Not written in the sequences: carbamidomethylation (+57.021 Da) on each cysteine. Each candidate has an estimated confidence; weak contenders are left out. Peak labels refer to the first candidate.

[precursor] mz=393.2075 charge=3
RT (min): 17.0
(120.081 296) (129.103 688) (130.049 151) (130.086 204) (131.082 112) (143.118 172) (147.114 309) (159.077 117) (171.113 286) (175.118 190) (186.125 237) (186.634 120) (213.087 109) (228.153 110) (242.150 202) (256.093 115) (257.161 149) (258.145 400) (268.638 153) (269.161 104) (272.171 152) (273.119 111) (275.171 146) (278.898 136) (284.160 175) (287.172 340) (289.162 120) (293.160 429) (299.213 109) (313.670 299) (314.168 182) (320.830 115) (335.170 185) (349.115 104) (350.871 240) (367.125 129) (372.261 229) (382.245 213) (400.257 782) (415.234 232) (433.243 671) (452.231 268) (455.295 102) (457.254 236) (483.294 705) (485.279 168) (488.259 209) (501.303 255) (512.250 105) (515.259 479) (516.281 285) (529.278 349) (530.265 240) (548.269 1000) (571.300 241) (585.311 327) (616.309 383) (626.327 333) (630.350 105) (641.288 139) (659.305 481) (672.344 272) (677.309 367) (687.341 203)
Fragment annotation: 147.114 is y1 +K, 275.171 is y2 +Q, 433.243 is y4 +GT, 548.269 is y5 +D, 677.309 is y6 +E, 186.125 is b2 +KG, 287.172 is b3 +T, 400.257 is b4 +L, 501.303 is b5 +T, 630.350 is b6 +E, 452.231 is b9 2+ +DGT, 129.103 is y1-H2O, 130.086 is y1-NH3, 257.161 is y2-H2O, 258.145 is y2-NH3, 415.234 is y4-H2O, 530.265 is y5-H2O, 659.305 is y6-H2O, 269.161 is b3-H2O, 382.245 is b4-H2O, 483.294 is b5-H2O, 242.150 is b5-H2O 2+, 372.261 is a4, 131.082 is int GT-CO, 159.077 is int GT
Shortlist:
1. KGTLTEDGTQK, probability 99%
Modified residues: none; Theoretical neutral mass: 1176.5986 Da; Protein's organism: Mus musculus; Measured neutral mass: 1176.601 Da

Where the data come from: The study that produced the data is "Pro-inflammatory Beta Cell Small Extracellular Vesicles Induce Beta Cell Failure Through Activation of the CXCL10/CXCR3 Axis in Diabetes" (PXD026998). Derived from Mus musculus. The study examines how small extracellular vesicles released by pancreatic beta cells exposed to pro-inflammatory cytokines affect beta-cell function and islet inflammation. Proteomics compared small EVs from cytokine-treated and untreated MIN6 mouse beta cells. Proteins were proteolysed with trypsin. Spectra were acquired by HCD fragmentation; the instrument was Orbitrap Fusion Lumos.